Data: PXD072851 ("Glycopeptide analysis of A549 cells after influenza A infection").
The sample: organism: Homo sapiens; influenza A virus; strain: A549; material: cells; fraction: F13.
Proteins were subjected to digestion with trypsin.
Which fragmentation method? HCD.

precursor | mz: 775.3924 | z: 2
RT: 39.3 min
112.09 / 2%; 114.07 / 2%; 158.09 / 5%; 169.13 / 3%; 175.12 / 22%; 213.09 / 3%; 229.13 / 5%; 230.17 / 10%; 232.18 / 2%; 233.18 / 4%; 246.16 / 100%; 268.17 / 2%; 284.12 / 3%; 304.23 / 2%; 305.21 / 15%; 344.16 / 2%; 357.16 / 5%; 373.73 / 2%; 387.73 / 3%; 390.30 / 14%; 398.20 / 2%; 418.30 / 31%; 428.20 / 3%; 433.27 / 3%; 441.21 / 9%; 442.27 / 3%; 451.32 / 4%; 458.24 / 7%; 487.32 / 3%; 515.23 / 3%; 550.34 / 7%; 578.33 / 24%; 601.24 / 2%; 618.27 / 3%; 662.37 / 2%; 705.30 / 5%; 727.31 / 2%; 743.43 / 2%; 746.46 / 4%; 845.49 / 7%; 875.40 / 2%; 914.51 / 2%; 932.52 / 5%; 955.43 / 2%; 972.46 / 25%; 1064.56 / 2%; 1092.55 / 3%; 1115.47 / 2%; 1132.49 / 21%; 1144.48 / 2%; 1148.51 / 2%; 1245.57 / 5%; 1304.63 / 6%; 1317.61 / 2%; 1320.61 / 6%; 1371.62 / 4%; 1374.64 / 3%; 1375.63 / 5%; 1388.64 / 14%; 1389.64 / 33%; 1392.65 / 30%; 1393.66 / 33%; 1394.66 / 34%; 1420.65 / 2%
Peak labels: 175.12 = y(1) +R | 246.16 = y(2) +A | 458.24 = y(4) +PD | 618.27 = y(5) +C[Carbamidomethyl] | 705.30 = y(6) +S | 875.40 = y(8) +VA | 972.46 = y(9) +P | 1132.49 = y(10) +C[Carbamidomethyl] | 418.30 = b(1) +[TMTpro]-L | 578.33 = b(2) +C[Carbamidomethyl] | 845.49 = b(5) +PVA | 932.52 = b(6) +S | 1092.55 = b(7) +C[Carbamidomethyl] | 1304.63 = b(9) +PD | 158.09 = y(1)-17 | 229.13 = y(2)-17 | 344.16 = y(3)-17 | 441.21 = y(4)-17 | 601.24 = y(5)-17 | 955.43 = y(9)-17 | 1115.47 = y(10)-17 | 914.51 = b(6)-18 | 390.30 = a(1) | 550.34 = a(2) | 1064.56 = a(7) | 213.09 = internal PD | 268.17 = internal PVA | 284.12 = internal PDA | 357.16 = internal C[Carbamidomethyl]PV | 428.20 = internal C[Carbamidomethyl]PVA | 515.23 = internal PVASC[Carbamidomethyl] | 112.09 = imm R-17 | 305.21 = intact tag
Proposed sequence: [TMTpro]-LC[Carbamidomethyl]PVASC[Carbamidomethyl]PDAR (very high, 99%)
Calculated mass: 1548.7713 Da
Error: -0.7 ppm
Explained intensity: 60%
Bonds covered: 8 of 10
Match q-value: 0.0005
From protein: Leucine-rich repeat and WD repeat-containing protein 1 (LRWD1, Q9UFC0)
Organism: Homo sapiens
Precursor neutral mass: 1548.770 Da